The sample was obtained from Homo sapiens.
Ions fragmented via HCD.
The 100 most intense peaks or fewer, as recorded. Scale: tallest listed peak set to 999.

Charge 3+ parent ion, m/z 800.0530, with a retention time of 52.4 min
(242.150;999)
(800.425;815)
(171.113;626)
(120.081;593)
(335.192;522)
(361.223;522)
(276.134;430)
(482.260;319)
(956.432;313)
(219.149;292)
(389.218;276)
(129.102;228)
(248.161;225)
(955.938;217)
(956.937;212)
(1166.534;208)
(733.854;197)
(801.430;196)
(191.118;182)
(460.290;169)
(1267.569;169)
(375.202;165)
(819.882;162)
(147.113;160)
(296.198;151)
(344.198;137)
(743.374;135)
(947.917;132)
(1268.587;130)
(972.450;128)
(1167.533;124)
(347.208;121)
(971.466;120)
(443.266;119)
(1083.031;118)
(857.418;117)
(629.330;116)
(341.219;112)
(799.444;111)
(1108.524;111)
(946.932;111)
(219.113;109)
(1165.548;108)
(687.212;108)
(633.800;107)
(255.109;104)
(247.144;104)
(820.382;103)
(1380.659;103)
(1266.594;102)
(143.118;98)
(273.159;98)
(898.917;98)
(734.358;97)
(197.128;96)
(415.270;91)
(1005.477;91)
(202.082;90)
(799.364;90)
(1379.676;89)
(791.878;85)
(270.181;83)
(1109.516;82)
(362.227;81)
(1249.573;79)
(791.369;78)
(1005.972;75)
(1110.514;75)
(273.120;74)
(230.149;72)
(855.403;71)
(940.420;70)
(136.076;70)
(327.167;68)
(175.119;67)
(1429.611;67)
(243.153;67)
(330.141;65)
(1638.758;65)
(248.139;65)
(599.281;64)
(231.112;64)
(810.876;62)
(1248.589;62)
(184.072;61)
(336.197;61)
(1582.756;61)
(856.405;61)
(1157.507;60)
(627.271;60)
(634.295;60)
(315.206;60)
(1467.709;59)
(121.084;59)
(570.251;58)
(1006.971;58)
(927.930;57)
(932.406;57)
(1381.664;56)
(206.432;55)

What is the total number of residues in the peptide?
A total of 24 residues.

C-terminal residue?
The residue is lysine (K).

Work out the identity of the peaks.
| m/z | ion |
|---|---|
| 120.081 | immonium F |
| 121.084 | immonium F isotope |
| 129.102 | y1-H2O |
| 143.118 | a2 |
| 147.113 | y1 |
| 171.113 | b2 |
| 184.072 | int GGS-H2O |
| 191.118 | int AF-CO |
| 202.082 | int GGS |
| 219.113 | int AF |
| 219.149 | int FV-CO |
| 230.149 | y2-H2O |
| 242.150 | b3 |
| 243.153 | b3 isotope |
| 247.144 | int FV |
| 248.161 | y2 |
| 273.120 | int GGSA |
| 276.134 | int GAF |
| 335.192 | y3 |
| 336.197 | y3 isotope |
| 361.223 | a4 |
| 362.227 | a4 isotope |
| 375.202 | int GAFV |
| 389.218 | b4 |
| 482.260 | y4 |
| 629.330 | y5 |
| 633.800 | y11 2+ |
| 733.854 | y13 2+ |
| 734.358 | y13 2+ isotope |
| 743.374 | y6 |
| 791.369 | y14 2+ |
| 791.878 | y14 2+ isotope |
| 810.876 | y15-H2O 2+ |
| 819.882 | y15 2+ |
| 820.382 | y15 2+ isotope |
| 855.403 | y16 2+ |
| 857.418 | y7 |
| 898.917 | y17 2+ |
| 946.932 | y19-H2O 2+ |
| 955.938 | y19 2+ |
| 956.432 | y19 2+ isotope |
| 956.937 | y19 2+ 2nd isotope |
| 971.466 | y8 |
| 1005.477 | y20 2+ |
| 1005.972 | y20 2+ isotope |
| 1108.524 | y9 |
| 1165.548 | y10 |
| 1248.589 | y11-H2O |
| 1249.573 | y11-NH3 |
| 1266.594 | y11 |
| 1379.676 | y12 |
| 1638.758 | y15 |

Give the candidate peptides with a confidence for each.
- LGAFVGGSAGN(+0.98)SLTGHNNNFFSTK: 99%

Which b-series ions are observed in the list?
b2, b3 and b4.

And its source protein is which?
Ficolin-1 (FCN1, O00602), residues 236 to 259.

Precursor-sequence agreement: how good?
We calculate m/z 800.0523, so the error is +0.9 ppm.